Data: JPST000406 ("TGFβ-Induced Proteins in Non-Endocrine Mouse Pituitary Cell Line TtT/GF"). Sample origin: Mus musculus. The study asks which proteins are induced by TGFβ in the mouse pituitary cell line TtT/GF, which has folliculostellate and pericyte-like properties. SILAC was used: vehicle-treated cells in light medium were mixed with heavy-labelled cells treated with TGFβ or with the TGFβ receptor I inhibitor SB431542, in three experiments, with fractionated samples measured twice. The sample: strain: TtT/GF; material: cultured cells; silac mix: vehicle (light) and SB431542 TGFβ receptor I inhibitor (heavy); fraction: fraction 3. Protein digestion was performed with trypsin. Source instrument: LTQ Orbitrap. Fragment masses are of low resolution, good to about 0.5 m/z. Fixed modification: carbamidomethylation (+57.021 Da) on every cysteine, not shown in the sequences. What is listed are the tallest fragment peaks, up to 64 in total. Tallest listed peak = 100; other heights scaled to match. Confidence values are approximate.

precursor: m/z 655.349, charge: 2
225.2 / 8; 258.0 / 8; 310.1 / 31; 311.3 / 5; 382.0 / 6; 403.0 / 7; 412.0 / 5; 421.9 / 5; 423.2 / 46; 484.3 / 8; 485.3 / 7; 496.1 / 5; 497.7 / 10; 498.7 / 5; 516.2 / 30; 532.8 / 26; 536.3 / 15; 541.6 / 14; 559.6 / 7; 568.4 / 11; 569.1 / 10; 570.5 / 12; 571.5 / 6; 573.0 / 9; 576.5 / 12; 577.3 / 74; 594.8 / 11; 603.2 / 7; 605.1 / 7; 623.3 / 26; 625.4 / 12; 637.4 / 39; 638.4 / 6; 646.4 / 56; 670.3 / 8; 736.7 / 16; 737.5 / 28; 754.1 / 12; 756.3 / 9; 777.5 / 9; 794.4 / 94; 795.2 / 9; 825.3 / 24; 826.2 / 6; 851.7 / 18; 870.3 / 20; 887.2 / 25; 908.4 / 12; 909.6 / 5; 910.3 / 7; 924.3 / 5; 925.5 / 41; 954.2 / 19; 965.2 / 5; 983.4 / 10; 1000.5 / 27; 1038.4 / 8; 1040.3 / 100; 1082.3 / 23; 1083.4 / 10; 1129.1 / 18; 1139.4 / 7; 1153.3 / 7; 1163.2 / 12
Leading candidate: GVIDMGNSLIER[Label:13C(6)]
Match confidence: 99%
Modifications: a heavy SILAC label on R12
Molecular formula: C48[13C]6H94N16O19S
Matched intensity: 56%
Measured neutral mass: 1308.683 Da
Residues the ladder does not order: G1-V2, E11-R12
Matched peaks: 1040.3: y9+; 794.4: y7+; 577.3: y10++; 646.4: parent-H2O++; 423.2: y3+; 925.5: y8+; 310.1: y2+; 516.2: b5+; 737.5: y6+; 1000.5: b10+; 623.3: y5+; 870.3: b9-NH3+; 536.3: y4+; 908.4: y8-NH3+; 983.4: b10-NH3+; 795.2: y7+ 13C; 756.3: b8-H2O+; 909.6: y8-NH3+ 13C